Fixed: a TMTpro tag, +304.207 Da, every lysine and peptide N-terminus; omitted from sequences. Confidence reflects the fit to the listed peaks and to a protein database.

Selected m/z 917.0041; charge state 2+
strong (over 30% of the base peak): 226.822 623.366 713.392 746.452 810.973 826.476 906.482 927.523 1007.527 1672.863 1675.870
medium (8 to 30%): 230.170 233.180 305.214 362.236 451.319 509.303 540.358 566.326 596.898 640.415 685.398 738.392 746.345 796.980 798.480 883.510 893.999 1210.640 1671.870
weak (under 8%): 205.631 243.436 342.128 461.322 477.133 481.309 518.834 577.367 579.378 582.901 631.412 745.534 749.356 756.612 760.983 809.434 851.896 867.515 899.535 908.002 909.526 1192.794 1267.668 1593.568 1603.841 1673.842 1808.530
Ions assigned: 451.319 y1, 623.366 y3, 738.392 y4, 809.434 y5, 906.482 y6, 1007.527 y7, 362.236 b1, 509.303 b2, 566.326 b3, 713.392 b4, 826.476 b5, 927.523 b6, 1210.640 b9, 1267.668 b10, 481.309 a2, 685.398 a4, 798.480 a5, 908.002 precursor-H2O^2+, 305.214 cleaved tag
Putative IDs: {"GFGFITPADGS(+27.99)K": "90%"}
Formula: C72[13C]14H131N15[15N]4O24; Monoisotopic mass: 1831.9965 Da; Precursor mass error: -1.6 ppm; Backbone bonds with an ion: 11 of 11; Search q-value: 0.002; Stretches of unproven order: none

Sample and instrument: Proteolysis: trypsin. Instrument used: Orbitrap Fusion Lumos.